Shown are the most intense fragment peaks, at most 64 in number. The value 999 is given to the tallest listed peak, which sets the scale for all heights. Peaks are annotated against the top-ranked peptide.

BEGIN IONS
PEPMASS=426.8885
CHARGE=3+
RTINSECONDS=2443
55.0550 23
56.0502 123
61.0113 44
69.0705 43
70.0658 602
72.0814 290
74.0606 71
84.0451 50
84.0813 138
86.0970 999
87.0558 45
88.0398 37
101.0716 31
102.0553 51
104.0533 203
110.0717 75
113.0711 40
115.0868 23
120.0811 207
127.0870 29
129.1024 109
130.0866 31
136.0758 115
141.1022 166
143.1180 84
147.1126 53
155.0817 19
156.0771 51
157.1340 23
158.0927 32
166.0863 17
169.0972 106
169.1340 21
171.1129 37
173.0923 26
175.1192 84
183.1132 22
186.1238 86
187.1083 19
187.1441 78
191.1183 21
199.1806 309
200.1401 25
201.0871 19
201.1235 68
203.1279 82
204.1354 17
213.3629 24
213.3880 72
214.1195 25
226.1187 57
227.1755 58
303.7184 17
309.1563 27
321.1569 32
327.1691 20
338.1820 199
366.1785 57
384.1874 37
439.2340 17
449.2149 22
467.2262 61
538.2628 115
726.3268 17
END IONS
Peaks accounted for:
mz,ion
175.1192,y1+
338.1820,y2+
467.2262,y3+
538.2628,y4+
726.3268,y6+
227.1755,b2+
158.0927,y1-NH3+
321.1569,y2-NH3+
449.2149,y3-H2O+
199.1806,a2+
141.1022,int. PA-CO
169.0972,int. PA
173.0923,int. AE-CO
201.0871,int. AE
226.1187,int. PAG
327.1691,int. PAGT
384.1874,int. PAGTG
70.0658,imm P
74.0606,imm T
84.0451,imm E-H2O
86.0970,imm L/I
102.0553,imm E
104.0533,imm M
136.0758,imm Y
Suggested sequence: IIPAGTGMAEYR [near certain]
Chemical formula: C56H91N15O17S | Cleavages seen: 6 of 11 | Protein's organism: Fructobacillus tropaeoli | Precursor neutral mass: 1277.644 Da | Residues the ladder does not order: P3-T6, G7-M8

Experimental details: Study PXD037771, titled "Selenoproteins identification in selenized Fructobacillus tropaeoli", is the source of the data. Organism of origin: Fructobacillus tropaeoli. Sample details: strain: CRL 2034; material: cell-free extract; medium: MRSf; time: 24 h growth; extract: size-exclusion chromatography selenium peak fraction, trypsin digest. Protease: trypsin. MS2 spectra: HCD, acquired on Q Exactive HF.